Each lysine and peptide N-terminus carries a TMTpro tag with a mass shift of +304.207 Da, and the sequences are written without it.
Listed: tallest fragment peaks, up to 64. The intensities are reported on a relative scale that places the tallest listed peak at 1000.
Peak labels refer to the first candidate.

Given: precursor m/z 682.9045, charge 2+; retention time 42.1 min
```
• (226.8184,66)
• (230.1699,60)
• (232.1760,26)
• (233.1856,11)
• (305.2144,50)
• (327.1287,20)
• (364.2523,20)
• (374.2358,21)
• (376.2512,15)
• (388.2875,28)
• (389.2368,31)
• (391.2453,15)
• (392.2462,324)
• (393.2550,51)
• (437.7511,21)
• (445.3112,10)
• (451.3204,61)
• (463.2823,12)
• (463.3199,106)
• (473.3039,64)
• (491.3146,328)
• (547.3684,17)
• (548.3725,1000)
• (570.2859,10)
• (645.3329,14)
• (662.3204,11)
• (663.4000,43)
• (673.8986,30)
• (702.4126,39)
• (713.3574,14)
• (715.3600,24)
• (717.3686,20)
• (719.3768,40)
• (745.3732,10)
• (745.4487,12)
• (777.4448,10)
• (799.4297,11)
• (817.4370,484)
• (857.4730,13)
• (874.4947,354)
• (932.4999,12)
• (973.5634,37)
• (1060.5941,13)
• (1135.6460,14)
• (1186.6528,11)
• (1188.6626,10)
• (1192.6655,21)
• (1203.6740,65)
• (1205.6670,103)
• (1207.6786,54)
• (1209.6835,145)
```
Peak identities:
y(1) +K 451.32
y(2) +P 548.37
y(3) +D 663.40
y(4) +N 777.44
y(5) +P 874.49
y(5)^2+ 437.75
y(6) +V 973.56
b(1) +S 392.25
b(2) +V 491.31
b(4) +PN 702.41
b(5) +D 817.44
y(5)-NH3 857.47
b(2)-H2O 473.30
b(5)-H2O 799.43
a(1) 364.25
a(2) 463.32
prec-H2O^2+ 673.90
int PND 327.13
tag ion 305.21
Rank 1: SVPNDPK
How sure: 99%
Other possibilities: none
Formula: C48[13C]14H103N11[15N]4O18; Share of listed intensity explained: 76%; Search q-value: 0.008; Residues whose order the peaks leave open: none

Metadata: The peptides result from digestion with trypsin. The peptides were measured on Orbitrap Fusion Lumos.